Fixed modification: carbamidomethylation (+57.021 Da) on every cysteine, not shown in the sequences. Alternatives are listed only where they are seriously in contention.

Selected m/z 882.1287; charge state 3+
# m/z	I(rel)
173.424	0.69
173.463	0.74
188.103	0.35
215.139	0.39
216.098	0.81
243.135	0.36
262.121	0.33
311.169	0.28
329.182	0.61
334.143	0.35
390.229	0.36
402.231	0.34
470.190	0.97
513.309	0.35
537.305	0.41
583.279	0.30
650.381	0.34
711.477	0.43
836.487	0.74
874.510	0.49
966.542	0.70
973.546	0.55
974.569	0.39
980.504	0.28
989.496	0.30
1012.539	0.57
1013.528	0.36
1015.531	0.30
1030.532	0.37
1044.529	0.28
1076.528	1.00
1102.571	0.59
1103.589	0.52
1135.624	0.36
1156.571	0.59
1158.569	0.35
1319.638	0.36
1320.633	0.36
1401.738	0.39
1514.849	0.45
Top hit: NTLIDKGCIVEGEIEHSVIFSGVK - near certain
PTMs: only the fixed ones
Calculated monoisotopic mass: 2643.3578 Da
Precursor error: +2.4 ppm
Explained intensity: 35%
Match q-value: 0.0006
Protein match: Glucose-1-phosphate adenylyltransferase (glgC, Q8RF63)
Protein positions: 298-321
Order not shown by the fragments: N1-T2, I4-D5, G7-I9, V10-E11, G12-I14, S17-V18, S21-K24
What each peak is:
  188.10 a2
  216.10 b2
  311.17 b3-H2O
  329.18 b3
  390.23 y4
  537.31 y5
  650.38 y6
  836.49 y8
  973.55 y9
  980.50 y18²⁺
  989.50 b18-NH3²⁺
  1015.53 b9
  1044.53 y19²⁺
  1102.57 y10
  1401.74 y13

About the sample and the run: The sample comes from Fusobacterium nucleatum subsp. nucleatum ATCC 23726. The sample was digested using trypsin. MS2 spectra: HCD, acquired on Orbitrap Fusion.